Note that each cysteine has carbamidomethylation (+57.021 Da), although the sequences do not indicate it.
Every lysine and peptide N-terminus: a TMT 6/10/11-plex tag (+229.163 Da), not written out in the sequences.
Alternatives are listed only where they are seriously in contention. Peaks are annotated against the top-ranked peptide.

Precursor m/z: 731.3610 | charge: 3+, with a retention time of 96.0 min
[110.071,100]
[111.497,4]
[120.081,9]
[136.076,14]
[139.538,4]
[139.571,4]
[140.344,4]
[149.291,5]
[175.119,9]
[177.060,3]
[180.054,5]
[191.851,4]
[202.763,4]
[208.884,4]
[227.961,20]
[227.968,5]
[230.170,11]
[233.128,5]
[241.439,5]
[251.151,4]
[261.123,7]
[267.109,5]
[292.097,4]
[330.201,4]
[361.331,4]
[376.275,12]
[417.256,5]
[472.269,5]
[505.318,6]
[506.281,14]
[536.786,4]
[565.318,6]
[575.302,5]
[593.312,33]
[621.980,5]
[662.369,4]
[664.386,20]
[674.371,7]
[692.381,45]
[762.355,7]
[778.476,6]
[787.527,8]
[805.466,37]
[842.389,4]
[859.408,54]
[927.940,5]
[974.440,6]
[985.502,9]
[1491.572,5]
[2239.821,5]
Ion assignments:
175.119: y1
762.355: y5
859.408: y6
974.440: y7
506.281: b2
593.312: b3
692.381: b4
805.466: b5
927.940: b13++
842.389: y6-NH3
575.302: b3-H2O
674.371: b4-H2O
565.318: a3
664.386: a4
233.128: int(PY-CO)
251.151: int(IH)
261.123: int(PY)
267.109: int(HE)
110.071: imm. H
120.081: imm. F
136.076: imm. Y
230.170: intact tag
What it could be:
1) FESVIHEFDPYFNYR (confidence 0.99)
PTMs: only the fixed ones; Elemental formula: C102[13C]4H143N22[15N]O28; Precursor error: +1.6 ppm; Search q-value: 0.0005; Order not shown by the fragments: F1-E2, H6-F8, Y11-N13

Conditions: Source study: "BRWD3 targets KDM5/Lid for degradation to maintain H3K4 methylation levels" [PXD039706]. Sample source (organism): Drosophila melanogaster. Conditions of this sample: material: embryos; time: 18-24 h after egg laying; extract: anti-HA immunoprecipitation; mixed conditions: BRWD3-HA IP and Oregon-R control IP, 3 replicates each. Peptides were generated by digestion with trypsin. Fragmentation: HCD; instrument: Orbitrap Fusion.